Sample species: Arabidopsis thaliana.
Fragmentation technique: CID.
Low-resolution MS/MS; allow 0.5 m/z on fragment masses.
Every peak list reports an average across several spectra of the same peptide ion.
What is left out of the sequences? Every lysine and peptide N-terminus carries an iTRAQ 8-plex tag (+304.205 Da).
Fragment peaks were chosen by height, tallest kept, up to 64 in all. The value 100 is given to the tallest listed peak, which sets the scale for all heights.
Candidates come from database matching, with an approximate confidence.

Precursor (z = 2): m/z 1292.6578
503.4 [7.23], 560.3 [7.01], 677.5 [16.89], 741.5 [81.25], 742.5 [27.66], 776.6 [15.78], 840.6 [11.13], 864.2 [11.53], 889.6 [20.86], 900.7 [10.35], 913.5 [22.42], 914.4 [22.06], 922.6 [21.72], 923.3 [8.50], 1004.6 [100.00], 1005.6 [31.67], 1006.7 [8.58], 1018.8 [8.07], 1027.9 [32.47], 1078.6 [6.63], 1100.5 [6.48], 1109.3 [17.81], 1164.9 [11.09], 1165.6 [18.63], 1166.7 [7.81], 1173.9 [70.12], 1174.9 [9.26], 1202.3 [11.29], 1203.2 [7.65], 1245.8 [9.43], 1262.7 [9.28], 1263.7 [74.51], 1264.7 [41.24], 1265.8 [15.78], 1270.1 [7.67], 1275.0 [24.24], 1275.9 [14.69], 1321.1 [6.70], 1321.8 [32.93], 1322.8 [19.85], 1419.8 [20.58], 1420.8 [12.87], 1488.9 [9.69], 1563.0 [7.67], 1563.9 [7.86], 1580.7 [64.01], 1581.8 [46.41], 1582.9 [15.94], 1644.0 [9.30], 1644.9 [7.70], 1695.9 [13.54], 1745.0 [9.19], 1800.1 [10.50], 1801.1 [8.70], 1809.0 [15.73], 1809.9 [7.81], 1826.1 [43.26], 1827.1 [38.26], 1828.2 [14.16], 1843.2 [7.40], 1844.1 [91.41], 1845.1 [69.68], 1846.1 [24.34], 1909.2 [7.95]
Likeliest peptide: TTGIVLDSGDGVSHTVPIYEGY, probability 99%
Modified residues: only the fixed ones
Cleavages seen: 14 of 21
Stretches of unproven order: T1-I4, S8-D10, G11-V12, P17-I18
Marked peaks: 677.5 b4; 741.5 y6; 742.5 y6 M+1; 776.6 b5; 840.6 y7; 889.6 b6; 922.6 b16^2+; 1004.6 b7; 1005.6 b7 M+1; 1027.9 b18^2+; 1078.6 y9; 1109.3 b19^2+; 1165.6 y10; 1166.7 y10 M+1; 1173.9 b20^2+; 1202.3 b21^2+; 1245.8 b10-H2O; 1263.7 b10; 1321.8 y12; 1322.8 y12 M+1; 1419.8 b12; 1420.8 b12 M+1; 1488.9 b13-H2O; 1563.0 y15-H2O; 1563.9 y15-H2O M+1; 1580.7 y15; 1581.8 y15 M+1; 1644.0 b14; 1644.9 b14 M+1; 1695.9 y16; 1745.0 b15; 1809.0 y17; 1809.9 y17 M+1; 1826.1 b16-H2O; 1827.1 b16-H2O M+1; 1844.1 b16; 1845.1 b16 M+1